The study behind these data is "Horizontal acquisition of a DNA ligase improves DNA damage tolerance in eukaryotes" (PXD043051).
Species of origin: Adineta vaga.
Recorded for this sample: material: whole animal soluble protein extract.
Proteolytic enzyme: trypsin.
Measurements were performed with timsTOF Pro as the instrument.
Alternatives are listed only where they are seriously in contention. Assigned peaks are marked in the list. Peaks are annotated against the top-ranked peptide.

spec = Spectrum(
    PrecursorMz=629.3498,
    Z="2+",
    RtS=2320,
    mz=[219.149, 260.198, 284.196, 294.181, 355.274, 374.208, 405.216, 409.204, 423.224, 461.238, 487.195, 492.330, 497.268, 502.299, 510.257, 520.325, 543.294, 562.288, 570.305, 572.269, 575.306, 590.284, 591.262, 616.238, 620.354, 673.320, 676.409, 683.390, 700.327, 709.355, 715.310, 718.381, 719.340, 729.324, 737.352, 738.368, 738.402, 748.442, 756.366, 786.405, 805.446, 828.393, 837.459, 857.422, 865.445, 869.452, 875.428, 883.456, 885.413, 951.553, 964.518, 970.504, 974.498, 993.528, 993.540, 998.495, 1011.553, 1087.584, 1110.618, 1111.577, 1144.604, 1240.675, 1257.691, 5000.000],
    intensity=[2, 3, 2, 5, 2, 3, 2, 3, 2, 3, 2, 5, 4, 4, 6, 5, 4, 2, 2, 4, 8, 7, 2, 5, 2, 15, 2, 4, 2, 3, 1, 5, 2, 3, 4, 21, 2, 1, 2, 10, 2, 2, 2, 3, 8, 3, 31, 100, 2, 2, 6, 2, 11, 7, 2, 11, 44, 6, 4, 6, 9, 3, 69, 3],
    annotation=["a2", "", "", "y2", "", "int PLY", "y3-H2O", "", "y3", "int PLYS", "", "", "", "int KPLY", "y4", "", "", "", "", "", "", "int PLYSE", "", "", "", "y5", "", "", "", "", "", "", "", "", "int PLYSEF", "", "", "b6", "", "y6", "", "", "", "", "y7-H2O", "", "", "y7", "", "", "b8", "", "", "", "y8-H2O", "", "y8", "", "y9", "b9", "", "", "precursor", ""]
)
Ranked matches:
1. FVKPLYSEFK 99%
Modifications: none; Molecular formula: C63H92N12O15; Calculated monoisotopic mass: 1256.6805 Da; Backbone bonds with an ion: 9 of 9; Neutral mass: 1256.685 Da